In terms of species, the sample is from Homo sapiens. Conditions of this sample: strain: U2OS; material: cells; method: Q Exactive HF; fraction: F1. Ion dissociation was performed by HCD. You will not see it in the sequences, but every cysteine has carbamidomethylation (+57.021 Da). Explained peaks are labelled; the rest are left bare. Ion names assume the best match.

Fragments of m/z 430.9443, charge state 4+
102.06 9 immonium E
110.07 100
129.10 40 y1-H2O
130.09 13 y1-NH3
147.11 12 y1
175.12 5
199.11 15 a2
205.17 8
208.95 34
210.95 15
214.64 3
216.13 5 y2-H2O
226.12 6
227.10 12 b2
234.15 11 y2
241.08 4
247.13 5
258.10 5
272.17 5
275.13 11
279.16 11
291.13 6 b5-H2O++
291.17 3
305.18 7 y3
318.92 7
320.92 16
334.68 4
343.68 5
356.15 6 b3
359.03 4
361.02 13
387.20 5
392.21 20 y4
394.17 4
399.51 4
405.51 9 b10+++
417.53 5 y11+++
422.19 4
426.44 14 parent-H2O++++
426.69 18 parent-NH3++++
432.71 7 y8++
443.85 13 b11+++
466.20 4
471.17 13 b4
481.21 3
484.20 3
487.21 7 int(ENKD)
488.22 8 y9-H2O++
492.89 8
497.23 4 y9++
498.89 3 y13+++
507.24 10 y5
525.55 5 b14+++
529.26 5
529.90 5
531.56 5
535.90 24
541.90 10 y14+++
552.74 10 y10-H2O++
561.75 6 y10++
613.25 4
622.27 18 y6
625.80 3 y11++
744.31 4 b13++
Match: PEEDKEENKDDSASK
Reliability: 0.99
Modified residues: none
Calculated mass: 1719.7435 Da
Precursor mass error: +2.7 ppm
Explained intensity: 49%
Cleavages seen: 13 of 14
From protein: Methyl-CpG-binding domain protein 1 (MBD1, Q9UIS9)
Location: 544-558
Species: Homo sapiens